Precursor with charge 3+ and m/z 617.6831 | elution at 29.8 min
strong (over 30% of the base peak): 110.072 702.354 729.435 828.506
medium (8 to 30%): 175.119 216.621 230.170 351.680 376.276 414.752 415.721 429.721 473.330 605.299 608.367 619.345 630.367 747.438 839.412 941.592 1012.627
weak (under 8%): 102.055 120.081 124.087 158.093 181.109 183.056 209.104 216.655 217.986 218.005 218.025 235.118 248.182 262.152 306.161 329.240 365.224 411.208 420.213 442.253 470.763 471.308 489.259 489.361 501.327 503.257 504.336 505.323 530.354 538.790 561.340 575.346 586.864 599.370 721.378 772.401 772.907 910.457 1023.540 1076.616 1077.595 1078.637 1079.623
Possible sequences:
1. [+229.1629]-VTAEVVLAHPGGGSTAR | 99%
PTMs: a TMT 6/10/11-plex tag on the N-terminus | Molecular formula: C77[13C]4H136N23[15N]O25 | Precursor error: +3.3 ppm | Intensity explained: 67% | From protein: Dolichyl-diphosphooligosaccharide--protein glycosyltransferase subunit 1 (Rpn1, P07153) | Position in protein: 47-63 | Species: Rattus norvegicus | Measured neutral mass: 1850.027 Da
Assigned peaks: 102.055 Imm-E, 110.072 Imm-H, 158.093 y1-NH3, 175.119 y1, 181.109 internal AH-CO, 209.104 internal AH, 230.170 whole tag, 235.118 internal HP, 329.240 b1, 351.680 y8²⁺, 411.208 y9-H2O²⁺, 420.213 y9²⁺, 473.330 a3, 501.327 b3, 575.346 b9²⁺, 605.299 y7, 630.367 b4, 702.354 y8, 729.435 b5, 828.506 b6, 839.412 y9, 910.457 y10, 941.592 b7, 1012.627 b8, 1023.540 y11

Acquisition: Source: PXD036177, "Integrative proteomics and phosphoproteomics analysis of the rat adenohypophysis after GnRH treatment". Origin (species): Rattus norvegicus. Recorded for this sample: material: adenohypophysis; multiplexed conditions: negative control and GnRH (gonadorelin) treated. Digestion: trypsin. The peptide ions were fragmented by HCD; the mass spectrometer was Q Exactive HF.